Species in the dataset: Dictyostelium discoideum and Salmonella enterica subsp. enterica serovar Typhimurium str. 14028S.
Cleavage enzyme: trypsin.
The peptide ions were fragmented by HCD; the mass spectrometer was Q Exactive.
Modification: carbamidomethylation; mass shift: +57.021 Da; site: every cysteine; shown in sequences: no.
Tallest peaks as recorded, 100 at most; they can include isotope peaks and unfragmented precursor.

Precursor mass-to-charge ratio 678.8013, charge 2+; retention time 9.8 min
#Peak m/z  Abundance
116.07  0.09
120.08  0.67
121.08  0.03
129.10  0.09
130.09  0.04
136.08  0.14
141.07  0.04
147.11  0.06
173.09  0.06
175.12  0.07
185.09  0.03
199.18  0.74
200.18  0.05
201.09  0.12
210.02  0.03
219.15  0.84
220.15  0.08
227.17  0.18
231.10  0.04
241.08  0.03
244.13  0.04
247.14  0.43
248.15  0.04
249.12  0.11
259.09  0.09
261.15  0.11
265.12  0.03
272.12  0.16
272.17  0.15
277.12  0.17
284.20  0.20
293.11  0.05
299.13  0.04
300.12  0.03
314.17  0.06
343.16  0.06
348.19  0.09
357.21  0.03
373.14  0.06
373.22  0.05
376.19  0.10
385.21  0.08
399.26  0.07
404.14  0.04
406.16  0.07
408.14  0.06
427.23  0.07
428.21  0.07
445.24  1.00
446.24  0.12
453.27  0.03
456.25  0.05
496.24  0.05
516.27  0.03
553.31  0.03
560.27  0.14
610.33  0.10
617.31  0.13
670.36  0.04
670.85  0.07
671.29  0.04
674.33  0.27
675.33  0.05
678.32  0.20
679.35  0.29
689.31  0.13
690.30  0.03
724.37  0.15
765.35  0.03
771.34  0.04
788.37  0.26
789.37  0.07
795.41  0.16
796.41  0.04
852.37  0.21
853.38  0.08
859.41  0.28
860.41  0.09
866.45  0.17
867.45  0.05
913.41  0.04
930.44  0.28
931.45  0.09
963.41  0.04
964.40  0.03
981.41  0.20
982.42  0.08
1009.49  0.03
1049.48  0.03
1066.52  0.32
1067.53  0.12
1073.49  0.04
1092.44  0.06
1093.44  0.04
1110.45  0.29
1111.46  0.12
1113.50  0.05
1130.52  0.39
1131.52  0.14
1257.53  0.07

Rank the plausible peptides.
VFEEYEDPSNK - 99%

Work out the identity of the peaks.
445.24 (y4) | 219.15 (a2) | 120.08 (immonium F) | 247.14 (b2) | 1110.45 (y9) | 852.37 (y7) | 981.41 (y8) | 277.12 (internal-FE) | 272.12 (y5-17^2+) | 560.27 (y5) | 136.08 (immonium Y) | 689.31 (y6) | 1111.46 (y9 M+1) | 446.24 (y4 M+1) | 261.15 (y2) | 249.12 (internal-FE-28) | 376.19 (b3) | 129.10 (y1-18) | 348.19 (y3) | 259.09 (internal-EE) | 220.15 (a2 M+1) | 853.38 (y7 M+1) | 982.42 (y8 M+1) | 427.23 (y4-18) | 1257.53 (y10) | 406.16 (internal-FEE) | 147.11 (y1) | 1092.44 (y9-18) | 408.14 (internal-YED) | 293.11 (internal-EY) | 299.13 (internal-PSN) | 248.15 (b2 M+1) | 963.41 (y8-18) | 1093.44 (y9-18 M+1) | 231.10 (internal-EE-28) | 130.09 (y1-17) | 244.13 (y2-17) | 241.08 (internal-EE-18) | 300.12 (internal-DPS) | 121.08 (immonium F M+1) | 265.12 (internal-EY-28) | 185.09 (internal-PS) | 690.30 (y6 M+1)

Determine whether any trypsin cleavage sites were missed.
Missed cleavages: none.

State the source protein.
Serine/threonine-protein phosphatase 2A regulatory subunit phr2AB (phr2aB, Q54Q99, Dictyostelium discoideum), residues 299 to 309 (other genes whose proteins hold it: 2).